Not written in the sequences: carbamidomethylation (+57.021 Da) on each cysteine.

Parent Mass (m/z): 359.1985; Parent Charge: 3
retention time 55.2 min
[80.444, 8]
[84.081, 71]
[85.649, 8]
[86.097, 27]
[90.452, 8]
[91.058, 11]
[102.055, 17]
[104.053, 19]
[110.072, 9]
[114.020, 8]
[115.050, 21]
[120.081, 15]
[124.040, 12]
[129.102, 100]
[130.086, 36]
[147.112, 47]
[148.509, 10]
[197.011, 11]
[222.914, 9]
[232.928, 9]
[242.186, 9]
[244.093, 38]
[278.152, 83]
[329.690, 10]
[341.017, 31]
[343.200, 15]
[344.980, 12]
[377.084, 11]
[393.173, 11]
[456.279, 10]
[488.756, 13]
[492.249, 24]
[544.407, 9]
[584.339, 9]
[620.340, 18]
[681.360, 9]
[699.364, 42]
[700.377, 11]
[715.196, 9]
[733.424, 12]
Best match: VGGELKVDMK
P(correct): 0.99
PTMs: none | Molecular formula: C46H82N12O15S | Theoretical neutral mass: 1074.5743 Da | Mass error: -0.6 ppm | Bond coverage: 7 of 9 | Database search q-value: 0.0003
Matched peaks: immonium K-NH3 = 84.081, immonium L/I = 86.097, immonium E = 102.055, immonium M = 104.053, int. GG = 115.050, a2 = 129.102, y1-NH3 = 130.086, y1 = 147.112, int. LK = 242.186, int. GGE = 244.093, y2 = 278.152, y3 = 393.173, int. LKVD = 456.279, y9(2+) = 488.756, y4 = 492.249, b6 = 584.339, y5 = 620.340, y6 = 733.424

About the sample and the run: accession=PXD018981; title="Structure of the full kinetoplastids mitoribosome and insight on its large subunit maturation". Species listed for the study: Leishmania tarentolae and Trypanosoma cruzi cruzi. Proteins precipitated in cold ammonium acetate/methanol, digested with trypsin, analysed by nanoLC-MS/MS on a Q Exactive Plus with EASY-nanoLC 1000, label-free. The protease here was trypsin.